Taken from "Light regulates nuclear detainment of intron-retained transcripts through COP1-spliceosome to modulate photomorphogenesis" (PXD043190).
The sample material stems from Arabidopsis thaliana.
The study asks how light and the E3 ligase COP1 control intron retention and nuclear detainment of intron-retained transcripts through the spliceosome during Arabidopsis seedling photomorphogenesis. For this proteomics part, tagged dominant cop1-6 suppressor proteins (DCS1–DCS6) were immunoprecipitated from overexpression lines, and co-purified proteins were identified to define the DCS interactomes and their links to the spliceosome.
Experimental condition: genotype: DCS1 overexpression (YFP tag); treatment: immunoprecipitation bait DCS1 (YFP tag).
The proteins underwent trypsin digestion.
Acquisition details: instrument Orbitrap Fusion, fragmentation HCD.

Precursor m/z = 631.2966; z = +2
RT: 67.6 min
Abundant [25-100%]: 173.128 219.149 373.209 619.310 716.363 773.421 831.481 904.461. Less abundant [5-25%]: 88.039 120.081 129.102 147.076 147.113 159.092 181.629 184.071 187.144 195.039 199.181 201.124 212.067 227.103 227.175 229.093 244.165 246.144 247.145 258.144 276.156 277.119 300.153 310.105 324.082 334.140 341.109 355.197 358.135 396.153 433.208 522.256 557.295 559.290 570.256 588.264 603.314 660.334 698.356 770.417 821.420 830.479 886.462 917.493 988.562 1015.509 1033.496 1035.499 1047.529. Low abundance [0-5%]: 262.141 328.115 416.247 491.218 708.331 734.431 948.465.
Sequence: NNEMLTWPEK
Posterior probability: 99%
Elemental formula: C55H84N14O18S
Error: -1.8 ppm
Backbone bonds with an ion: 8 of 9
Neutral mass: 1260.579 Da
Order not fixed by the main ion series: none
Marked peaks: 373.209 y3, 773.421 y6, 904.461 y7, 559.290 y4, 229.093 b2, 660.334 y5, 358.135 b3, 341.109 b3-NH3, 212.067 b2-NH3, 1033.496 y8, 147.113 y1, 258.144 y2-H2O, 355.197 y3-H2O, 276.156 y2, 129.102 y1-H2O, 159.092 immonium W